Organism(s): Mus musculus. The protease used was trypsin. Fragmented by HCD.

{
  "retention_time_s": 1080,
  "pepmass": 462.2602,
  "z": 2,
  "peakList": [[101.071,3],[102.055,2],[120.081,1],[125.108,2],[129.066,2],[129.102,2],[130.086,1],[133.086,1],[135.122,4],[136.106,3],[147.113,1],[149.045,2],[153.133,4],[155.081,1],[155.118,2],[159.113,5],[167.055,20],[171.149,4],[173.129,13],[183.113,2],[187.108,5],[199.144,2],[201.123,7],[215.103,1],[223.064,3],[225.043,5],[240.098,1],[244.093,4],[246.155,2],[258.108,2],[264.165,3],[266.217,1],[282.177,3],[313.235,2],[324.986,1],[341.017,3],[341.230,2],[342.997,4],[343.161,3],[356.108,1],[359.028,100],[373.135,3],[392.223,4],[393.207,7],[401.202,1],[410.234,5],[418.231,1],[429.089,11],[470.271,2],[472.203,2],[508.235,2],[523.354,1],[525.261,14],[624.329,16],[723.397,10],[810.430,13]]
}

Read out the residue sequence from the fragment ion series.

Charge 2+ and m/z 462.2602 put the neutral mass of the precursor at 922.506 Da.

y ladder (C-terminus first), start = water + proton (19.018):
y1 153.133: +134.115 = K(+6.02)
y2 282.177: +129.044 = E
y3 410.234: +128.057 = Q
y4 525.261: +115.027 = D
y5 624.329: +99.068 = V
y6 723.397: +99.068 = V
y7 810.430: +87.033 = S
Last y ion to whole peptide (MH+): 113.08 = L/I

Match = LSVVDQEK(+6.02), mass (calc.) = 922.507 Da. The mass differences alone cannot distinguish L from I.

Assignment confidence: almost certain, 99%
Labelled peaks:
imm(Q) 101.071
imm(E) 102.055
y1-H2O 135.122
y1-NH3 136.106
y1 153.133
a2 173.129
b2-H2O 183.113
b2 201.123
y2-H2O 264.165
y2 282.177
internal VDQ 343.161
internal DQE 373.135
y3-H2O 392.223
y3-NH3 393.207
internal SVVD 401.202
y3 410.234
internal VDQE 472.203
y4-NH3 508.235
y4 525.261
y5 624.329
y6 723.397
y7 810.430